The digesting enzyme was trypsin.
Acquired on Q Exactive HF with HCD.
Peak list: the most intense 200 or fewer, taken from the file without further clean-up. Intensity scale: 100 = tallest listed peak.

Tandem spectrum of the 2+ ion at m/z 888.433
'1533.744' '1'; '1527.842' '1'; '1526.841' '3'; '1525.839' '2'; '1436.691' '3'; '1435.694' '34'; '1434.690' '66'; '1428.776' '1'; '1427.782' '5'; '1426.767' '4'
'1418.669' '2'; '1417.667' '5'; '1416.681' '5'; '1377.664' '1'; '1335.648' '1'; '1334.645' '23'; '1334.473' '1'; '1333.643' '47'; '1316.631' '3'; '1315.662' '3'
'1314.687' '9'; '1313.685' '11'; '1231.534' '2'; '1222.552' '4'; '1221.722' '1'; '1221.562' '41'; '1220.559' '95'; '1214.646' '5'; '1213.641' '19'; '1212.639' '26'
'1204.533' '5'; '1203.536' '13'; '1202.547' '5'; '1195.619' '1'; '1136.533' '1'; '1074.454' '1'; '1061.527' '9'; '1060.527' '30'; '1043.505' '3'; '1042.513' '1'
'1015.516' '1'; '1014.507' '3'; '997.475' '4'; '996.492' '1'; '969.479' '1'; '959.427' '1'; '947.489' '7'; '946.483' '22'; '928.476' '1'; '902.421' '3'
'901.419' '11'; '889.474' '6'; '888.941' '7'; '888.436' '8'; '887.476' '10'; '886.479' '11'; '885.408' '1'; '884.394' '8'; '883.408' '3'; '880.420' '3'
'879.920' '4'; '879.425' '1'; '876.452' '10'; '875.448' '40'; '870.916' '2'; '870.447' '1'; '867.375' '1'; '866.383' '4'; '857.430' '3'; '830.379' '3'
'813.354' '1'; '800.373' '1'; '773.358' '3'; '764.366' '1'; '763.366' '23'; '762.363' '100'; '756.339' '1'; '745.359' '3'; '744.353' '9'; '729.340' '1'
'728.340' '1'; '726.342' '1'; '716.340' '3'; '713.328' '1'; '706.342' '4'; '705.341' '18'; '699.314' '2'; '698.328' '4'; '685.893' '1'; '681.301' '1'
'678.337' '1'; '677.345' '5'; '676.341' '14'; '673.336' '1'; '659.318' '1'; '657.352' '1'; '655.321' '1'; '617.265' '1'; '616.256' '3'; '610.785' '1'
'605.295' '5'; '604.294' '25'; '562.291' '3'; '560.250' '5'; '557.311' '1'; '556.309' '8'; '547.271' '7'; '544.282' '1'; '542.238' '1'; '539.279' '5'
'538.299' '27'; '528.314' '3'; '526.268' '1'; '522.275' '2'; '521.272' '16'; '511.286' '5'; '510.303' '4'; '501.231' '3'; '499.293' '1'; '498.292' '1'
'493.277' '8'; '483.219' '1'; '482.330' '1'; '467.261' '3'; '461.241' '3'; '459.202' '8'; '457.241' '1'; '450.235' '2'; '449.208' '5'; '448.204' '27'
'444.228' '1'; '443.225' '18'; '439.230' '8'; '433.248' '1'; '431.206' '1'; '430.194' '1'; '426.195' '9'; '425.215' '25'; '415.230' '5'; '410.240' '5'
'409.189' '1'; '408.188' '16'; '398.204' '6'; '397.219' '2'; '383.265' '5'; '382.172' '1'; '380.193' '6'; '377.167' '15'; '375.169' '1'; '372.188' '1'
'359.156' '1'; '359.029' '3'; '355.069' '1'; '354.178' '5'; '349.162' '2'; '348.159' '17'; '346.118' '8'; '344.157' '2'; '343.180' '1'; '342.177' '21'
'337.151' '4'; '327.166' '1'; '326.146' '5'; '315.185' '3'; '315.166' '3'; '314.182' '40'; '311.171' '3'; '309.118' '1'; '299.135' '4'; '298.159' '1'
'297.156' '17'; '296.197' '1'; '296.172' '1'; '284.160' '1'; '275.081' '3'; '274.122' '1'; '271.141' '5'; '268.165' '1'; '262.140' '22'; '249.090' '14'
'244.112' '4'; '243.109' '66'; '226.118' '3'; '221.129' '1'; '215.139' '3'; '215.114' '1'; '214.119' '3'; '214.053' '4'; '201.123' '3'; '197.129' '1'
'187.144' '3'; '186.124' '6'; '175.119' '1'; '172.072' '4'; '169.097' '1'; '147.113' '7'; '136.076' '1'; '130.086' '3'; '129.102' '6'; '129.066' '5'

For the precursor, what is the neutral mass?
The value is 1774.851 Da, the product of (m/z − 1.00728) and 2.

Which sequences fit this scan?
AGNVTIC(cam)NAIGTGVADDK, 0.99

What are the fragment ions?
762.363,y8+
1220.559,y12+
1434.690,y14+
243.109,b3+
1333.643,y13+
1221.562,y12+ isotope
314.182,a4+
875.448,y9+
1435.694,y14+ isotope
1060.527,y11+
538.299,b6-H2O+
448.204,y4+
604.294,y6+
425.215,b5-H2O+
763.366,y8+ isotope
1334.645,y13+ isotope
262.140,y2+
946.483,y10+
342.177,b4+
443.225,b5+
705.341,y7+
297.156,int(NVT-H2O)
377.167,y3+
1203.536,y12-NH3+
901.419,b9+
876.452,y9+ isotope
426.195,b5-NH3+
1061.527,y11+ isotope
744.353,y8-H2O+
556.309,b6+
884.394,b9-NH3+
346.118,int(C(cam)NA)
888.436,prec++
459.202,int(IC(cam)NA)
888.941,prec++ isotope
547.271,y5+
947.489,y10+ isotope
147.113,y1+
186.124,int(NV-CO)
129.102,y1-H2O+
1202.547,y12-H2O+
1204.533,y12-NH3+ isotope
539.279,b6-NH3+
449.208,y4+ isotope
1416.681,y14-H2O+
129.066,b2+
271.141,int(GNV)
605.295,y6+ isotope
415.230,a5+
172.072,int(GN)
997.475,b10-NH3+
706.342,y7+ isotope
879.920,prec-NH3++
698.328,b7-H2O+
244.112,b3+ isotope
857.430,y9-H2O+
214.119,int(NV)
880.420,prec-NH3++ isotope
883.408,b9-H2O+
315.166,int(NVT)
201.123,int(VT)
1014.507,b10+
1436.691,y14+ 2nd isotope
215.139,int(TI)
528.314,a6+
275.081,int(C(cam)N)
902.421,b9+ isotope
716.340,b7+
830.379,b8+
315.185,a4+ isotope
745.359,y8-H2O+ isotope
1043.505,y11-NH3+
130.086,y1-NH3+
187.144,int(TI-CO)
699.314,b7-NH3+
1335.648,y13+ 2nd isotope
879.425,prec-H2O++
444.228,b5+ isotope
375.169,int(TIC(cam))
197.129,int(TI-H2O)
764.366,y8+ 2nd isotope
1042.513,y11-H2O+
372.188,int(GNVT)
813.354,b8-NH3+
215.114,a3+
298.159,int(NVT-H2O) isotope
359.156,y3-H2O+
996.492,b10-H2O+
1015.516,b10+ isotope
274.122,int(IC(cam))
430.194,y4-H2O+
557.311,b6+ isotope
343.180,b4+ isotope
928.476,y10-H2O+
610.785,y12++

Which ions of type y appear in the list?
y1, y2, y3, y4, y5, y6, y7, y8, y9, y10, y11, y12, y13 and y14.

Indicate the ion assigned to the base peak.
m/z 762.363 is labelled y8+, which refers to the last 8 residues (GTGVADDK), charge 1+.